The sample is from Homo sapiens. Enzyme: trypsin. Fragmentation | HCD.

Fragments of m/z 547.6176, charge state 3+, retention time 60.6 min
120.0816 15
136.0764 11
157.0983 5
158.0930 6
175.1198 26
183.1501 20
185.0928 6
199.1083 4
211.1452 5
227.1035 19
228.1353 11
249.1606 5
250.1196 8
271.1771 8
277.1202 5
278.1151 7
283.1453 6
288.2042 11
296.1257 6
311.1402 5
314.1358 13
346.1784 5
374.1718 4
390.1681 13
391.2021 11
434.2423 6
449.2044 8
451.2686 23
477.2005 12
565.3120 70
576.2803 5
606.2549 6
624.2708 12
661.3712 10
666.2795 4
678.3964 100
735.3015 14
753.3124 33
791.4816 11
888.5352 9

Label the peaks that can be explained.
y1: 175.1198
y2: 288.2042
y3: 451.2686
y4: 565.3120
y5: 678.3964
y6: 791.4816
y7: 888.5352
b2: 185.0928
b3: 314.1358
b4: 477.2005
b5: 624.2708
b6: 753.3124
y1-NH3: 158.0930
y2-NH3: 271.1771
y3-NH3: 434.2423
y5-NH3: 661.3712
b3-H2O: 296.1257
b5-H2O: 606.2549
b6-H2O: 735.3015
a2: 157.0983
a4: 449.2044
PI-CO internal: 183.1501
PE-CO internal: 199.1083
PI internal: 211.1452
PE internal: 227.1035
LN internal: 228.1353
NY-CO internal: 250.1196
FE internal: 277.1202
NY internal: 278.1151
YF-CO internal: 283.1453
YF internal: 311.1402
FEP internal: 374.1718
PEY internal: 390.1681
LNY internal: 391.2021
PEYFE internal: 666.2795
imm. F: 120.0816
imm. Y: 136.0764

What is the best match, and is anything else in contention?
SPEYFEPILNYLR
Match confidence: secure, 99%